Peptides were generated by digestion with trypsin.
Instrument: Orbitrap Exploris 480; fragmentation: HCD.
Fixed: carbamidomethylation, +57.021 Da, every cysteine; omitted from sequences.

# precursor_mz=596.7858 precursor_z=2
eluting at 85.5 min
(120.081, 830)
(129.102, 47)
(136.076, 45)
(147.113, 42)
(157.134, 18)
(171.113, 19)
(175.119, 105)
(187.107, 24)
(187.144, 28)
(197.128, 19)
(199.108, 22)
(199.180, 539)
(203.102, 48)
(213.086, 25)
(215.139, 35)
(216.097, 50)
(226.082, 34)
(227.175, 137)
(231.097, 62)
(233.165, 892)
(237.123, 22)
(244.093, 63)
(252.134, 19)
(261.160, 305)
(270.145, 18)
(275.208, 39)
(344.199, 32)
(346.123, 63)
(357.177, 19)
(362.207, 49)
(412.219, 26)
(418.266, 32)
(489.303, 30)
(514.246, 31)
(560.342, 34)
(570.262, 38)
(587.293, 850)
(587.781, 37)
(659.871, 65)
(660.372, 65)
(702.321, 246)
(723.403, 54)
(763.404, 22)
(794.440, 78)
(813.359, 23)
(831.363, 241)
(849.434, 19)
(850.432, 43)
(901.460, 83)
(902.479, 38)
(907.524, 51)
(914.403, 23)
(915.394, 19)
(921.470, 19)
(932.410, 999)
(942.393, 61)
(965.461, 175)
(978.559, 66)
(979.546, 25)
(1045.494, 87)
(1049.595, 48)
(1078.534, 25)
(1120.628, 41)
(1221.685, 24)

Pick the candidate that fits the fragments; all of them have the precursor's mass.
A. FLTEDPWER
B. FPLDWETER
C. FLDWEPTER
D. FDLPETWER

Selected: A, FLTEDPWER.

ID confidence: 0.99
Fragment assignments:
ion	m/z
Imm-F	120.081
y1	175.119
int. LT-CO	187.144
int. LT-H2O	197.128
int. TE-CO	203.102
int. DP	213.086
int. LT	215.139
int. TE	231.097
a2	233.165
b2	261.160
b3-H2O	344.199
int. TED	346.123
b3	362.207
y8-H2O(2+)	514.246
y4-NH3	570.262
y4	587.293
p-H2O(2+)	587.781
y5	702.321
y6-H2O	813.359
y6	831.363
y7-H2O	914.403
y7	932.410
y8	1045.494
Probable co-eluting peptide: LIDDM(+15.99)VASALK [z=2] - y1 147.113, b2 227.175, y4 418.266, y5 489.303, y8 850.432, y9 965.461